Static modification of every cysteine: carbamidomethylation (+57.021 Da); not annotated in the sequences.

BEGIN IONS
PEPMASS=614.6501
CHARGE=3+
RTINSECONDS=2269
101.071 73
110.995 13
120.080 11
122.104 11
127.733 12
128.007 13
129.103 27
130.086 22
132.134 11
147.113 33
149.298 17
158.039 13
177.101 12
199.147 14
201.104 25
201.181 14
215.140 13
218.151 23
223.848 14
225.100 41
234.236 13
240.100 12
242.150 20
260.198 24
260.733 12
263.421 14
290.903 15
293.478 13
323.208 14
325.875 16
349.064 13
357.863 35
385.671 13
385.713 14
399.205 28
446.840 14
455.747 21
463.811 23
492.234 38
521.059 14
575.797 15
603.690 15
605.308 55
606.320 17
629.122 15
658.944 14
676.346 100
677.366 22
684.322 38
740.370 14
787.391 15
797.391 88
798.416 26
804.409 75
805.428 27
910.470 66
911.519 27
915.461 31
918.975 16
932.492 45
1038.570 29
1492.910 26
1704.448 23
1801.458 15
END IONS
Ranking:
#1 SHSRSELLQQALCNAK | 0.99
Modified residues: only the fixed ones; Chemical formula: C75H128N26O26S; Theoretical neutral mass: 1840.9214 Da; Matched intensity: 42%; Bond coverage: 8 of 15; Source protein: Dystonin (DST, Q03001); Organism: Homo sapiens; Neutral mass: 1840.928 Da; Order not fixed by the main ion series: S1-H2, S3-L7, L12-N14
Matched peaks: immonium Q = 101.07 | y1-H2O+ = 129.10 | y1-NH3+ = 130.09 | y1+ = 147.11 | y2+ = 218.15 | b2+ = 225.10 | b7++ = 399.21 | b8++ = 455.75 | y5+ = 605.31 | y6+ = 676.35 | y7-NH3+ = 787.39 | b7+ = 797.39 | y7+ = 804.41 | b8+ = 910.47

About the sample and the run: Sampled organism(s): Homo sapiens. The digest was prepared with trypsin. The fragments were produced by HCD.